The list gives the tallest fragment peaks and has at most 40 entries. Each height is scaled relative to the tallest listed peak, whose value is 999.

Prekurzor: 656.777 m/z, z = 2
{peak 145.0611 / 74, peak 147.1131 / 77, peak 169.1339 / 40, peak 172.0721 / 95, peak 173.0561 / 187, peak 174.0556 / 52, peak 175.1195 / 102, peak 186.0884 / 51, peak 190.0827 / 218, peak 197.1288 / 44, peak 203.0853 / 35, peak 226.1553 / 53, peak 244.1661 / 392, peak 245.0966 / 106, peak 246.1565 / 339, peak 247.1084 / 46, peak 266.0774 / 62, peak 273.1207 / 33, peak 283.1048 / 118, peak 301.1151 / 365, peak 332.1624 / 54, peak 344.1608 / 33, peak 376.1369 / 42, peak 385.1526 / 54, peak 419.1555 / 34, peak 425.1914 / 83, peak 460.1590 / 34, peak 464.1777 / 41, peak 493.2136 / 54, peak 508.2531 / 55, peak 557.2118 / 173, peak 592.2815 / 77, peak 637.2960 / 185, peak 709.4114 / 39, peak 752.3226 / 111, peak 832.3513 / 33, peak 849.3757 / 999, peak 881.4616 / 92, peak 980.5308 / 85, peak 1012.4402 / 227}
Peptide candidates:
1) DGQYPDEFDAR 0.99
Formula: C56H77N15O22; Share of listed intensity explained: 61%; Protein: TIN-ag-RP (100144548, A0MA79); Residues: 182-192; Organism: Bombyx mori; Observed mass: 1311.539 Da; Order not shown by the fragments: D1-G2, F8-D9
Fragment ions:
{peak 145.0611 / 74 a_2, peak 147.1131 / 77 unassigned, peak 169.1339 / 40 unassigned, peak 172.0721 / 95 unassigned, peak 173.0561 / 187 b_2, peak 174.0556 / 52 unassigned, peak 175.1195 / 102 y_1, peak 186.0884 / 51 int(GQ), peak 190.0827 / 218 unassigned, peak 197.1288 / 44 unassigned, peak 203.0853 / 35 unassigned, peak 226.1553 / 53 unassigned, peak 244.1661 / 392 unassigned, peak 245.0966 / 106 unassigned, peak 246.1565 / 339 y_2, peak 247.1084 / 46 unassigned, peak 266.0774 / 62 unassigned, peak 273.1207 / 33 a_3, peak 283.1048 / 118 b_3-18, peak 301.1151 / 365 b_3, peak 332.1624 / 54 unassigned, peak 344.1608 / 33 y_3-17, peak 376.1369 / 42 unassigned, peak 385.1526 / 54 unassigned, peak 419.1555 / 34 unassigned, peak 425.1914 / 83 y_7(2+), peak 460.1590 / 34 unassigned, peak 464.1777 / 41 b_4, peak 493.2136 / 54 unassigned, peak 508.2531 / 55 y_4, peak 557.2118 / 173 unassigned, peak 592.2815 / 77 unassigned, peak 637.2960 / 185 y_5, peak 709.4114 / 39 unassigned, peak 752.3226 / 111 y_6, peak 832.3513 / 33 y_7-17, peak 849.3757 / 999 y_7, peak 881.4616 / 92 unassigned, peak 980.5308 / 85 unassigned, peak 1012.4402 / 227 y_8}

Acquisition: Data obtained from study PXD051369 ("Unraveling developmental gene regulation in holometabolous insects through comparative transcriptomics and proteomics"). Sample organism: Bombyx mori. Sample conditions: material: whole animal; time: pupa, day 3 post-pupation; stage: pupa. Peptides were generated by digestion with trypsin. Instrument: Orbitrap Exploris 480; fragmentation: HCD.